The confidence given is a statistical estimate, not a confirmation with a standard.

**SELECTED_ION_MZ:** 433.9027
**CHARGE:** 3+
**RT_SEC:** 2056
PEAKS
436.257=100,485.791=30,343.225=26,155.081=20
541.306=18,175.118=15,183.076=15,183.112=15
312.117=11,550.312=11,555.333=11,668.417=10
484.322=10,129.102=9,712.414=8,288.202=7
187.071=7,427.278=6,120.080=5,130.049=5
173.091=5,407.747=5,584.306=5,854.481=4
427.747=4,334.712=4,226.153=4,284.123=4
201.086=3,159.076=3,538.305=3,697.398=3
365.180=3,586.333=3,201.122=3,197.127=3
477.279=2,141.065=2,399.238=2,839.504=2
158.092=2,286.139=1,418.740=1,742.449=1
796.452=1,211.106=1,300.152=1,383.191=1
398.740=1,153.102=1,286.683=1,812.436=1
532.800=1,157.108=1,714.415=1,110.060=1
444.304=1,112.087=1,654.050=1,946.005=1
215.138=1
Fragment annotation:
y2 +RL: 288.202
y3 +R: 444.304
y4^2 +Q: 286.683
y5^2 +L: 343.225
y6^2 +E: 407.747
y7^2 +G: 436.257
y8^2 +V: 485.791
y9^2 +E: 550.312
b2 +EA: 201.086
y3-NH3: 427.278
y4-NH3: 555.333
y5-NH3: 668.417
y5-NH3^2: 334.712
y6-H2O^2: 398.740
y7-NH3: 854.481
y7-NH3^2: 427.747
y8-NH3^2: 477.279
y9-H2O^2: 541.306
b2-H2O: 183.076
b3-H2O: 312.117
a2: 173.091
internal GE-CO: 159.076
internal GE: 187.071
internal EVG: 286.139
internal AEV: 300.152
immonium R-NH3: 112.087
First choice: EAEVGELQRRL
Probability: 0.99
Modifications: none
Formula: C54H94N18O19
Calculated monoisotopic mass: 1298.6943 Da
Error: -6.1 ppm
Protein match: Tuftelin (TUFT1, Q9NNX1)
Residues: 226-236
Observed mass: 1298.686 Da
Stretches of unproven order: E1-A2, R10-L11

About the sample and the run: Source species: Homo sapiens. Precursors were fragmented using HCD.